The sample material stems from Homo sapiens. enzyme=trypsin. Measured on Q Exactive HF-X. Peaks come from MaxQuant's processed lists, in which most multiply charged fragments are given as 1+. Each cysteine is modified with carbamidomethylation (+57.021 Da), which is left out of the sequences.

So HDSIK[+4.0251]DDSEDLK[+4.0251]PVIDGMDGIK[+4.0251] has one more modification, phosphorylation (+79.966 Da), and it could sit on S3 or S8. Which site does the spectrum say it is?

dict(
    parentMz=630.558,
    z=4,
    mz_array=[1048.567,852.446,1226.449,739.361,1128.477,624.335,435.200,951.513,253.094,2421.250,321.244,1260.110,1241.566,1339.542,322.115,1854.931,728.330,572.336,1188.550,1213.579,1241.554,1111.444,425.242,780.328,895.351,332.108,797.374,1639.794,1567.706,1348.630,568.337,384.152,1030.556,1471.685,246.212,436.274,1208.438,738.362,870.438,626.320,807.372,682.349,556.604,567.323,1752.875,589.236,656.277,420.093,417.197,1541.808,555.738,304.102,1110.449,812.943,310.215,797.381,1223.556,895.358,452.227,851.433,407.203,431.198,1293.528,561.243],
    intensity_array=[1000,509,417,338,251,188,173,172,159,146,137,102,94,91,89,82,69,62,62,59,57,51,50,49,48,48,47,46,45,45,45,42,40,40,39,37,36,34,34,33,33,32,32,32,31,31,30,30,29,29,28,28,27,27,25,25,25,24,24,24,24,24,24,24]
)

Checked against b3 at 420.093, b6 at 780.328 and b7 at 895.351: S3 fits, no fit for S8. The peptide is HDS[+79.9663]IK[+4.0251]DDSEDLK[+4.0251]PVIDGMDGIK[+4.0251], with the modification on S3.

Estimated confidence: 99%
Annotation:
1048.567,y10
852.446,y8
1226.449,b10
739.361,y7
1128.477,b10-98
624.335,y6
435.200,b4-98
951.513,y9
253.094,b2
321.244,y3
1260.110,precursor^2
1339.542,b11
322.115,b3-98
1854.931,y17
1241.554,b11-98
425.242,internal-PVID
780.328,b6
895.351,b7
332.108,internal-DSE
797.374,b7-98
1030.556,y10-18
246.212,y2-18
436.274,y4
1208.438,b10-18
682.349,b6-98
556.604,b14^3
567.323,b5-98
420.093,b3
812.943,y15^2
310.215,internal-PVI